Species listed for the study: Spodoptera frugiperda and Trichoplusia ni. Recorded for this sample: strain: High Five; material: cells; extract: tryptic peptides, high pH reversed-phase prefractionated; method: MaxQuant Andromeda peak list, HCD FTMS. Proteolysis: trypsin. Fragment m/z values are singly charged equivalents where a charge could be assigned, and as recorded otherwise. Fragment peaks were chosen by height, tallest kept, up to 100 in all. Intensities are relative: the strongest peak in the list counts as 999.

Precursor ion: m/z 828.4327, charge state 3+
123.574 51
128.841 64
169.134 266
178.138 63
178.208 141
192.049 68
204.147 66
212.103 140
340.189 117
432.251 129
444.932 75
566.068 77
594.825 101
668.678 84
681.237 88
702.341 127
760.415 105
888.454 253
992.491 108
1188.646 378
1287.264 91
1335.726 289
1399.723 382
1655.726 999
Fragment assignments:
432.251: y4
1188.646: y11
594.825: y11(2+)
1399.723: y13
888.454: b8
340.189: internal-PIE
Sequences that fit:
  VSPIETFNPVPNPVM[Oxidation]NSLVSPTK [tentative, 60%]
Neutral mass: 2482.276 Da